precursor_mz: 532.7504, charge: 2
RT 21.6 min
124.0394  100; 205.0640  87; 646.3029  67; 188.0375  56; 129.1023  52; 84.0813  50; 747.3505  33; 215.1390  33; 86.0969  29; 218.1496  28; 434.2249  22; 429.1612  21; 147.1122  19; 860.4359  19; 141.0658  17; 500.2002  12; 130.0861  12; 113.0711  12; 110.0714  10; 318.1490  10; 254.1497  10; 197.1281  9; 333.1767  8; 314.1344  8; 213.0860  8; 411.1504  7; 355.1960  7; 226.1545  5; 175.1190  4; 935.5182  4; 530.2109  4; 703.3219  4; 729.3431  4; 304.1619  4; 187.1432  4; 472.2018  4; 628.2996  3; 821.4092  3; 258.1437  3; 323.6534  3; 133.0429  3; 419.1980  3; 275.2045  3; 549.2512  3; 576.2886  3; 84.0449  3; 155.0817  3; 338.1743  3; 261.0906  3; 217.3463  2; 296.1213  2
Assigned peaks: 84.0813 -> K-NH3 immonium, 86.0969 -> L/I immonium, 129.1023 -> y1-H2O, 130.0861 -> y1-NH3, 141.0658 -> b2-CH4SO, 147.1122 -> y1, 187.1432 -> internal IT-CO, 197.1281 -> internal IT-H2O, 205.0640 -> b2, 213.0860 -> internal PD, 215.1390 -> internal IT, 218.1496 -> y2, 254.1497 -> b3-CH4SO, 296.1213 -> internal TPD-H2O, 314.1344 -> internal TPD, 318.1490 -> b3, 323.6534 -> y6^2+, 333.1767 -> y3, 355.1960 -> b4-CH4SO, 419.1980 -> b4, 429.1612 -> internal PDTD, 434.2249 -> y4, 500.2002 -> internal PDTDA, 549.2512 -> y5, 628.2996 -> y6-H2O, 646.3029 -> y6, 729.3431 -> y7-H2O, 747.3505 -> y7, 860.4359 -> y8
First choice: GM(ox)ITPDTDAK (confidence 0.99)
Elemental formula: C43H73N11O18S; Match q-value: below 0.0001; Protein match: ATP synthase alpha subunit C-terminal domain-containing protein (DPMN_112918, A0A9D4KHR7); Position in protein: 52-61; Taxon: Dreissena polymorpha; Observed mass: 1063.486 Da

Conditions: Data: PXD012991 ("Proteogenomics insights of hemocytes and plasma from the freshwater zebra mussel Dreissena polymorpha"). Species: Dreissena polymorpha. Proteins were cut into peptides with trypsin. The mass spectrometer used for acquisition was Q Exactive.